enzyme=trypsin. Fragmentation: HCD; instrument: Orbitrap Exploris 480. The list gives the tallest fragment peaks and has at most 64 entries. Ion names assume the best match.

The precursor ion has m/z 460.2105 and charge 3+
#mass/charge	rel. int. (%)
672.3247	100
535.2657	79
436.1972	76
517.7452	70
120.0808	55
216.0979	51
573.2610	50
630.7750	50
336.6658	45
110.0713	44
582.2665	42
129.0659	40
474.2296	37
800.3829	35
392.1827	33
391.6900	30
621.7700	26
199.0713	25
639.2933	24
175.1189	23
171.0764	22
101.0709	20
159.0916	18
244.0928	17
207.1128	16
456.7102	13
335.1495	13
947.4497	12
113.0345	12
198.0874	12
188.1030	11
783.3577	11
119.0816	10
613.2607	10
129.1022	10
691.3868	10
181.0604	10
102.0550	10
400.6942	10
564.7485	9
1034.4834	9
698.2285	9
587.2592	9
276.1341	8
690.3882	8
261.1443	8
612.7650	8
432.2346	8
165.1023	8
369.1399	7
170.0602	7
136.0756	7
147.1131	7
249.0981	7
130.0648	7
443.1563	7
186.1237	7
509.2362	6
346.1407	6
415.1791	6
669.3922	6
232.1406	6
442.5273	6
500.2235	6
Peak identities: y5 672.3247 | y4 535.2657 | y3 436.1972 | y8 2+ 517.7452 | immonium F 120.0808 | b2 216.0979 | y9-H2O 2+ 573.2610 | y10-NH3 2+ 630.7750 | y5 2+ 336.6658 | immonium H 110.0713 | y9 2+ 582.2665 | y7 2+ 474.2296 | y6 800.3829 | y6-NH3 2+ 392.1827 | y6-H2O 2+ 391.6900 | b2-NH3 199.0713 | y10 2+ 639.2933 | y1 175.1189 | immonium Q 101.0709 | internal NE 244.0928 | y2 335.1495 | y7 947.4497 | b2-H2O 198.0874 | a2 188.1030 | y6-NH3 783.3577 | immonium E 102.0550 | y6 2+ 400.6942 | y8 1034.4834 | internal FQ 276.1341 | y8-NH3 2+ 509.2362 | internal SFQH 500.2235
Suggested sequence: TNESFQHVTC[Carbamidomethyl]R
Est. probability: 99%
Modifications: carbamidomethylation on C10; Theoretical neutral mass: 1377.6095 Da; Mass error: +0.1 ppm; Bonds covered: 10 of 10; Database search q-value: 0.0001; Observed mass: 1377.610 Da